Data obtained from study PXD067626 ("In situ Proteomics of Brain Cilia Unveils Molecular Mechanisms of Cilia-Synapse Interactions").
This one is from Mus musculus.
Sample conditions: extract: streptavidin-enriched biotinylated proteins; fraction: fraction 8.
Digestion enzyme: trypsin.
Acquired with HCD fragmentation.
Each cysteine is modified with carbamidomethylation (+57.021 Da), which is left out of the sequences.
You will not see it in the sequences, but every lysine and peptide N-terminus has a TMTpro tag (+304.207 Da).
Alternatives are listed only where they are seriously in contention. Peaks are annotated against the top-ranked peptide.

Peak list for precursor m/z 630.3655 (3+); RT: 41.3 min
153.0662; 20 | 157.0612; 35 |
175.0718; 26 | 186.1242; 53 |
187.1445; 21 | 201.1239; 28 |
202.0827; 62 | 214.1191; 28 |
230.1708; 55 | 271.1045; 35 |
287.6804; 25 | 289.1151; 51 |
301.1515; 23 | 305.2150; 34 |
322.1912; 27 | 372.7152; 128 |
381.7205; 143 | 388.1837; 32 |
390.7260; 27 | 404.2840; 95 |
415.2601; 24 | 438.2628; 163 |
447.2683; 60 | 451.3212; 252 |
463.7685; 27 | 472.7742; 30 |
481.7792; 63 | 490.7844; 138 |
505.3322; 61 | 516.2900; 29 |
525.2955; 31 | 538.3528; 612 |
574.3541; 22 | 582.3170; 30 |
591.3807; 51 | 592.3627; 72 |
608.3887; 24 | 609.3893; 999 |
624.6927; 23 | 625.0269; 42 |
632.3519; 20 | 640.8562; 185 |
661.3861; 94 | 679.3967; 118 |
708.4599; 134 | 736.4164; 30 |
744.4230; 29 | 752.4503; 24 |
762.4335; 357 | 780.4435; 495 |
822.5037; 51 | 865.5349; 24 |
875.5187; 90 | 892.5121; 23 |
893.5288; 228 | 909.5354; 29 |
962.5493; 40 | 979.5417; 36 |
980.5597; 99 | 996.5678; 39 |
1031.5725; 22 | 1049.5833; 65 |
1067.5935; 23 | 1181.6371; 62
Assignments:
451.3212	y1 +K
538.3528	y2 +S
609.3893	y3 +A
708.4599	y4 +V
822.5037	y5 +N
909.5354	y6 +S
996.5678	y7 +S
404.2840	b1 +V
505.3322	b2 +T
592.3627	b3 +S
679.3967	b4 +S
780.4435	b5 +T
893.5288	b6 +I
980.5597	b7 +S
1067.5935	b8 +S
1181.6371	b9 +N
591.3807	y3-H2O
892.5121	y6-NH3
979.5417	y7-NH3
640.8562	y10-NH3(2+)
574.3541	b3-H2O
661.3861	b4-H2O
762.4335	b5-H2O
875.5187	b6-H2O
962.5493	b7-H2O
1049.5833	b8-H2O
752.4503	a5
865.5349	a6
624.6927	precursor-NH3(3+)
157.0612	int(SS-H2O)
175.0718	int(SS)
186.1242	int(NV-CO)
201.1239	int(IS)
202.0827	int(SN)
214.1191	int(NV)
271.1045	int(SSN-H2O)
289.1151	int(SSN)
301.1515	int(SNV)
388.1837	int(SSNV)
305.2150	whole tag
625.0269	precursor-NH3(3+)+i
Best match: VTSSTISSNVASK (99%)
Modifications: only the fixed ones
Elemental formula: C68[13C]14H143N17[15N]4O28
Precursor mass error: -0.8 ppm
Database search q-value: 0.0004
Protein match: Keratin, type II cytoskeletal 2 epidermal (KRT2, P35908)
Position in protein: 503-515
Species: Homo sapiens
Measured neutral mass: 1888.075 Da
Residues whose order the peaks leave open: none